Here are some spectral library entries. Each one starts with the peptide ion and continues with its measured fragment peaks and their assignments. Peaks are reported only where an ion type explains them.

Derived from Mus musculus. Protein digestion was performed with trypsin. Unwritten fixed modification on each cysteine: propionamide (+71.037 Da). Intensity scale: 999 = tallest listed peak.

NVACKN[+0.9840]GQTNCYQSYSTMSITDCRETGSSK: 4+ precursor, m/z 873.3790
246.09, 166 (int. AC)
285.15, 301 (b3)
289.10, 61 (int. NC)
292.13, 86 (int. YQ)
303.15, 110 (int. CK)
374.18, 71 (y7-NH3^2)
378.20, 101 (y4)
459.20, 89 (b4)
466.18, 62 (int. CYQ)
469.72, 167 (y8^2)
479.24, 106 (y5)
489.21, 77 (int. ACKN[+0.9840])
577.76, 94 (y10^2)
638.77, 160 (b11^2)
677.82, 178 (y12^2)
743.33, 142 (y13^2)
759.33, 70 (b7)
793.86, 238 (y14^2)
828.36, 63 (y15-H2O^2)
837.38, 592 (y15^2)
887.40, 137 (b8)
918.91, 418 (y16^2)
938.43, 390 (y8)
953.42, 94 (y17-H2O^2)
962.42, 999 (y17^2)
988.44, 68 (b9)
1011.43, 91 (y26^3)
1017.44, 161 (y18-H2O^2)
1017.94, 425 (y18-NH3^2)
1026.45, 538 (y18^2)
1035.43, 64 (y9-H2O)
1053.46, 110 (y9)
1085.46, 64 (b10-NH3)
1093.12, 290 (y28^3)
1102.50, 147 (b10)
1107.99, 408 (y19^2)
1154.51, 297 (y10)
1195.02, 210 (y20^2)
1252.02, 66 (y21^2)
1267.59, 106 (y11)
1302.54, 67 (y22^2)
1354.62, 265 (y12)
1452.59, 97 (y25^2)
1485.65, 67 (y13)
1586.69, 61 (y14)
1673.72, 67 (y15)
ID confidence: probable

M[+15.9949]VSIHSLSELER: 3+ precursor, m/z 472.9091
102.06, 134 (immonium E)
110.07, 726 (immonium H)
173.13, 279 (int. SI-CO)
175.12, 453 (y1)
201.12, 70 (int. SI)
219.12, 711 (a2)
225.10, 130 (int. HS)
243.13, 100 (int. EL)
247.11, 81 (b2)
270.14, 72 (b3-CH4SO)
304.16, 443 (y2)
320.17, 77 (int. SIH-H2O)
338.18, 130 (int. SIH)
417.24, 363 (y3)
451.58, 132 (p-CH4SO^3)
476.75, 250 (y8-H2O^2)
485.75, 366 (y8^2)
546.29, 251 (y4)
576.80, 100 (y10-H2O^2)
585.81, 109 (y10^2)
633.32, 999 (y5)
635.34, 105 (y11^2)
746.40, 308 (y6)
815.42, 76 (y7-H2O)
833.43, 571 (y7)
970.49, 102 (y8)
ID confidence: secure

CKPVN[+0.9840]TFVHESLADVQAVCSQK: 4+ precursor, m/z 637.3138
187.07, 40 (int. AD)
228.13, 60 (int. VQ)
257.16, 30 (y2-H2O)
258.15, 58 (y2-NH3)
268.63, 27 (y4^2)
274.12, 32 (int. VC)
275.17, 63 (y2)
286.12, 214 (b2-NH3)
303.15, 379 (b2)
309.15, 30 (y5-H2O^2)
318.16, 68 (y5^2)
345.16, 34 (int. AVC)
362.20, 219 (y3)
372.13, 34 (int. CSQ-H2O)
390.14, 62 (int. CSQ)
408.70, 156 (y7-H2O^2)
482.24, 25 (b4-NH3)
499.27, 49 (b4)
519.22, 44 (y4-NH3)
536.25, 587 (y4)
549.77, 30 (b9^2)
614.30, 158 (b5)
635.32, 420 (y5)
648.80, 79 (b11-H2O^2)
657.81, 127 (b11^2)
689.32, 34 (y6-NH3)
705.35, 111 (b12-H2O^2)
706.35, 781 (y6)
714.35, 149 (b12^2)
749.87, 142 (b13^2)
798.38, 37 (b14-H2O^2)
798.88, 48 (b14-H2O^2 isotope)
807.38, 999 (b14^2)
816.41, 33 (y7-H2O)
817.39, 273 (y7-NH3)
834.41, 228 (y7)
842.92, 33 (y15^2)
856.92, 137 (b15^2)
920.95, 37 (b16^2)
956.47, 35 (b17^2)
961.48, 31 (b8)
1098.55, 34 (b9)
ID confidence: secure